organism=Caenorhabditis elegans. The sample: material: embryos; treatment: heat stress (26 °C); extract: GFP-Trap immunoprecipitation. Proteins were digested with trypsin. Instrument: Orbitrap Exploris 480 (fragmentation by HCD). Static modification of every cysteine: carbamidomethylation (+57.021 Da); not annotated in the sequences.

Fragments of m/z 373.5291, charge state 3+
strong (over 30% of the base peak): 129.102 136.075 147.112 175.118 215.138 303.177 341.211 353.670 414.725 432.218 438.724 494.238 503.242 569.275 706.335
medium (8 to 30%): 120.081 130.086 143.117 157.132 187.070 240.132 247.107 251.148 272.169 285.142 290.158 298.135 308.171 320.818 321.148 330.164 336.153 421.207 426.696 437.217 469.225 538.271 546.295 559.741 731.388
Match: IEGIHHEGAR
Probability correct: 99%
Mods: none | Matched intensity: 56% | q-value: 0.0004 | Species: Caenorhabditis elegans | Order taken from the database: G3-I4
Peaks accounted for: y1 (175.118); internal-EG (187.070); a2 (215.138); internal-IH (251.148); y5²⁺ (285.142); y3 (303.177); internal-GIH (308.171); y6²⁺ (353.670); y4 (432.218); b8²⁺ (437.217); y8²⁺ (438.724); y9-H2O²⁺ (494.238); y9²⁺ (503.242); y5 (569.275); y6 (706.335)